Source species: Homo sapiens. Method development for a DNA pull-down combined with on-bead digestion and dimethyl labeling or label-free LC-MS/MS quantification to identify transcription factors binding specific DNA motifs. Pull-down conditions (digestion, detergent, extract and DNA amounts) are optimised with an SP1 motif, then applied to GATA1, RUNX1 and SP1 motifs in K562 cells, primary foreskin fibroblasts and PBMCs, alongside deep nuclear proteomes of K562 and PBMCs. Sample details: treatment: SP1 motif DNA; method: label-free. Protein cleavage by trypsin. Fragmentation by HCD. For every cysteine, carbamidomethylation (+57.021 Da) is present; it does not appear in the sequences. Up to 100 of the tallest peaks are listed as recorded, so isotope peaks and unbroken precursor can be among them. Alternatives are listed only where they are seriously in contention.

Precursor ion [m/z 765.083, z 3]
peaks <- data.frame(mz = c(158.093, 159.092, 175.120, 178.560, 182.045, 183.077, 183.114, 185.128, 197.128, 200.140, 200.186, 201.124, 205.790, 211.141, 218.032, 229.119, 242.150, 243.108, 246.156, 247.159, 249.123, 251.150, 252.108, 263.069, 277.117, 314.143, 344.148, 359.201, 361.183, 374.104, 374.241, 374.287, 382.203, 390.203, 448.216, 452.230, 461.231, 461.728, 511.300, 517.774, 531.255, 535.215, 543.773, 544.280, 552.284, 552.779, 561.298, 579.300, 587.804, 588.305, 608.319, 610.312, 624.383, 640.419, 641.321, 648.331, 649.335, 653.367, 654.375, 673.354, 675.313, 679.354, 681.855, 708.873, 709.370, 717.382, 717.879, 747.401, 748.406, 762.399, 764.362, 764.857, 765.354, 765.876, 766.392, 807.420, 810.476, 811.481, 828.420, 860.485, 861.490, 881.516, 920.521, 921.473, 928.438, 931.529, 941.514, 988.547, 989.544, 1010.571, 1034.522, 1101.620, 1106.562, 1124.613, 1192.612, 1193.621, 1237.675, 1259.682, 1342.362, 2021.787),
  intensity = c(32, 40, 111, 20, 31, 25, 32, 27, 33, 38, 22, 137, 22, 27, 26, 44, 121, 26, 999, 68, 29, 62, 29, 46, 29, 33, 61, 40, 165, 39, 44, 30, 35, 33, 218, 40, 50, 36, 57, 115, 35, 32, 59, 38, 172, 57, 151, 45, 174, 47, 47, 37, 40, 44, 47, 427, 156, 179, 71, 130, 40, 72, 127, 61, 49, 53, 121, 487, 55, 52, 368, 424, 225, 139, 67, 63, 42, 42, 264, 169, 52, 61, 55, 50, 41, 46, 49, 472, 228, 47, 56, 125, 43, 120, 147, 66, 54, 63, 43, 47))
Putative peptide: LHGSVGGAQNLSALGALVSLSN[Deamidated]AR, 99%
Calculated monoisotopic mass: 2292.2186 Da; Explained intensity: 61%
Ion assignments:
158.093 → y1-NH3
175.120 → y1
183.114 → LS-H2O internal
185.128 → AL internal
201.124 → LS internal
242.150 → ALG internal
243.108 → QN internal
246.156 → y2
247.159 → y2 iso1
251.150 → b2
361.183 → y3
448.216 → y4
452.230 → b10-H2O²⁺
461.231 → b10²⁺
517.774 → b11²⁺
552.284 → b12-H2O²⁺
552.779 → b12-NH3²⁺
561.298 → y5
587.804 → b13-H2O²⁺
588.305 → b13-H2O²⁺ iso1
608.319 → b7
648.331 → y6
649.335 → y6 iso1
673.354 → b15-NH3²⁺
679.354 → b8
681.855 → b15²⁺
708.873 → b16-NH3²⁺
709.370 → b16-NH3²⁺ iso1
717.382 → b16²⁺
747.401 → y7
748.406 → y7 iso1
807.420 → b9
860.485 → y8
861.490 → y8 iso1
931.529 → y9
941.514 → y20-NH3²⁺
988.547 → y10
989.544 → y10 iso1
1034.522 → b11
1101.620 → y11
1192.612 → b13
1193.621 → b13 iso1
1259.682 → y13